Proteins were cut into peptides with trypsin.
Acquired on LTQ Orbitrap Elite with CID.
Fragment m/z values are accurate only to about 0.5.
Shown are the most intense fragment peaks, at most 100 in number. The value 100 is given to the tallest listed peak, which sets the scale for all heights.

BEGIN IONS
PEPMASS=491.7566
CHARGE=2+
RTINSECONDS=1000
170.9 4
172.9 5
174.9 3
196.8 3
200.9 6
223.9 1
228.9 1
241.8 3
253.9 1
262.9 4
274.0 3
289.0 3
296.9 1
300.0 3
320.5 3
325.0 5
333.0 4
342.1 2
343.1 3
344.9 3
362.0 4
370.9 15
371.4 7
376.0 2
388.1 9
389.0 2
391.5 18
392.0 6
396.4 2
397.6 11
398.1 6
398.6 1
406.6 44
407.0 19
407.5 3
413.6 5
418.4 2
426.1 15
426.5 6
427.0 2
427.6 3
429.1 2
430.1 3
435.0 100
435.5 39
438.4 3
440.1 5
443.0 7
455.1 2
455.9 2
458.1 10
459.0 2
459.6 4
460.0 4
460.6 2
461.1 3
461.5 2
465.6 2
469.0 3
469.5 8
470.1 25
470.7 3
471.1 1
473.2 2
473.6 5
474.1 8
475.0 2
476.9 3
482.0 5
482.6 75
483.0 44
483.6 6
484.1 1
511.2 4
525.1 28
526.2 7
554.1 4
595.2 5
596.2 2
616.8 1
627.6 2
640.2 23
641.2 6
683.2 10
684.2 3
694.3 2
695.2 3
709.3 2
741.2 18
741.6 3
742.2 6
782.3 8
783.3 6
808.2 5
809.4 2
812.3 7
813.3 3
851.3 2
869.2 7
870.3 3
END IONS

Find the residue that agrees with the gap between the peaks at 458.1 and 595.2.
They sit 137.1 apart, and that matches histidine (H) (residue mass 137.1).

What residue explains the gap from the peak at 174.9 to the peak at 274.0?
Here the gap is 99.1, a match for valine (V) with its residue mass of 99.1.

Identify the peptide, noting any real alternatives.
IGATDHNVR (confidence 99%)

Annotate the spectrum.
174.9: y1+
274.0: y2+
343.1: b4+
370.9: y6++ or y3-NH3+
388.1: y3+
389.0: y3+ 13C
397.6: y7-H2O++
406.6: y7++
426.1: y8-H2O++
435.0: y8++
440.1: b5-H2O+
458.1: b5+
459.0: b5+ 13C
482.6: precursor-H2O++
525.1: y4+
526.2: y4+ 13C
595.2: b6+
596.2: b6+ 13C
640.2: y5+
641.2: y5+ 13C
741.2: y6+
808.2: b8+
809.4: b8+ 13C
812.3: y7+
813.3: y7+ 13C
869.2: y8+
870.3: y8+ 13C

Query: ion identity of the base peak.
The ion y8++ accounts for m/z 435.0: the last 8 residues (GATDHNVR), charge 2+.

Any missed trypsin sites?
No.

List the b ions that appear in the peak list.
b4, b5, b6 and b8.

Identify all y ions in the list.
y1, y2, y3, y4, y5, y6, y7 and y8.